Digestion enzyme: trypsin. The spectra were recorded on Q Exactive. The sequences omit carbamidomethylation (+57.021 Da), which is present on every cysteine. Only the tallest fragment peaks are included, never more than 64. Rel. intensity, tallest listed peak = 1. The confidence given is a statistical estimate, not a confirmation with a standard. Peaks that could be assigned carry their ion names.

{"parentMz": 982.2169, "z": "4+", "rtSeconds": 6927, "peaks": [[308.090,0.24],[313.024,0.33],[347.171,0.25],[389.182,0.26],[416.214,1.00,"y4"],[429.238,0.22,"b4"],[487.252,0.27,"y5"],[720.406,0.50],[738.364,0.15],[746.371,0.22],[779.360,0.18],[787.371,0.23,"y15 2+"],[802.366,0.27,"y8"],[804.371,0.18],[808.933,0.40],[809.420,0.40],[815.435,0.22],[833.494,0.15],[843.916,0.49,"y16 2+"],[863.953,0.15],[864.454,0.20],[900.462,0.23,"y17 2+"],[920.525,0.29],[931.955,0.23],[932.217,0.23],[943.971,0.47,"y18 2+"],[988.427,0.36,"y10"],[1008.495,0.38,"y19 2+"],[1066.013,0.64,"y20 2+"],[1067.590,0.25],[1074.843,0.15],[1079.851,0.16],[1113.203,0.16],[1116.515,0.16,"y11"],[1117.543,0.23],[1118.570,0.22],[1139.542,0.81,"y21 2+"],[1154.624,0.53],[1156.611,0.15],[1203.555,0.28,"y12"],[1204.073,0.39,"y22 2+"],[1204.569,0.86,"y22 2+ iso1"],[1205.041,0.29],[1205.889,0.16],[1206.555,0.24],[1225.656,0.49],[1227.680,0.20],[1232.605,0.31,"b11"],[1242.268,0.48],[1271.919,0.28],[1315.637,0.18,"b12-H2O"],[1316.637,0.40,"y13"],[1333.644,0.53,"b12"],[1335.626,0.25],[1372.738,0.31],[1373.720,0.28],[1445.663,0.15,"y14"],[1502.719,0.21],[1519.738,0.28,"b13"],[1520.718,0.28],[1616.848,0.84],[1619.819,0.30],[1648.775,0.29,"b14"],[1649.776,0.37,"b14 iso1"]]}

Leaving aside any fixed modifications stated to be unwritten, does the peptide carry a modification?
No modification to report.

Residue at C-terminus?
Lysine, i.e. K.

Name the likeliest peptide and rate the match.
- LSLDLYGHAFDTWEFDESILQELSKGEGEEAPGDK - almost certain, 99%

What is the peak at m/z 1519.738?
It is b13 at m/z 1519.738: the first 13 residues (LSLDLYGHAFDTW), charge 1+.